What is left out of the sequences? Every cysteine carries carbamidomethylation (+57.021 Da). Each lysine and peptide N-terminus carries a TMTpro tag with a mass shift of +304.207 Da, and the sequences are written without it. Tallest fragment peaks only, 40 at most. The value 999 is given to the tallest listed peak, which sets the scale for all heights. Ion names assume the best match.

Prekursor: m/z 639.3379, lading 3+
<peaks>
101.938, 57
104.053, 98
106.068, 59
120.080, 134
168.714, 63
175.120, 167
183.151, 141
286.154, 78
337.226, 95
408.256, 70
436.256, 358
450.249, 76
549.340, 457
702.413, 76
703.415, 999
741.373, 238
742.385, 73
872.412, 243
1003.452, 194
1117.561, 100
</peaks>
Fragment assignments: 175.12 [y1], 450.25 [y3], 741.37 [y5], 872.41 [y6], 1003.45 [y7], 436.26 [b1], 549.34 [b2], 703.42 [b4], 286.15 [y2-NH3], 408.26 [a1], 104.05 [immonium M], 120.08 [immonium F]
Best hit: MLPGPLMMYQFQR
ID confidence: 99%
Modified residues: only the fixed ones
Calculated mass: 1914.9843 Da
Error: +4.0 ppm
Backbone bonds with an ion: 8 of 12
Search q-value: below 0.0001
Precursor neutral mass: 1914.992 Da
Residues the ladder does not order: P3-G4, P5-L6, Y9-Q10, F11-Q12

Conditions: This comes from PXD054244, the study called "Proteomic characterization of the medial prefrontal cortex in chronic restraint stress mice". Derived from Mus musculus. Recorded for this sample: material: medial prefrontal cortex. Enzyme used for proteolysis: trypsin. Instrument used: Orbitrap Fusion Lumos.